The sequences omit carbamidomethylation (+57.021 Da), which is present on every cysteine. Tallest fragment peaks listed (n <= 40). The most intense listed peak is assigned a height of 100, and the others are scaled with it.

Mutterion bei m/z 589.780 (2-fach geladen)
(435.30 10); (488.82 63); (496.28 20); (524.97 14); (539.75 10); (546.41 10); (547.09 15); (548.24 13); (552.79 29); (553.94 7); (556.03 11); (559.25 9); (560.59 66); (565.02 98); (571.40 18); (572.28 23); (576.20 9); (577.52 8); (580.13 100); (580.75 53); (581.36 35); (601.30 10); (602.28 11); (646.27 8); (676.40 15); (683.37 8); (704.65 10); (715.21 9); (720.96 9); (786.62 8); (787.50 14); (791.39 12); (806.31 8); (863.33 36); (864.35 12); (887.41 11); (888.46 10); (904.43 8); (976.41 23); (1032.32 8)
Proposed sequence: AMLGCEELQK, probability 0.99
PTMs: only the fixed ones; Explained intensity: 27%; Bonds covered: 7 of 9; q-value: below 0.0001; Observed mass: 1177.545 Da; Residues whose order the peaks leave open: A1-M2
What each peak is:
ion	m/z
y5	646.27
y6 +C	806.31
y7 +G	863.33
y8 +L	976.41
y8 2+	488.82
b7	791.39
b8 +L	904.43
b9 +Q	1032.32
precursor-H2O 2+	580.75
y7 isotope	864.35

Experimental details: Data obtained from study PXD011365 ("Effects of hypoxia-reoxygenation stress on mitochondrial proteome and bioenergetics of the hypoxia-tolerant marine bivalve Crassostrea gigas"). Biological source: Magallana gigas. Experimental condition: material: gill mitochondria; extract: phosphoprotein-enriched mitochondrial proteins. The enzyme used for digestion was trypsin. Low-resolution MS/MS; allow 0.5 m/z on fragment masses.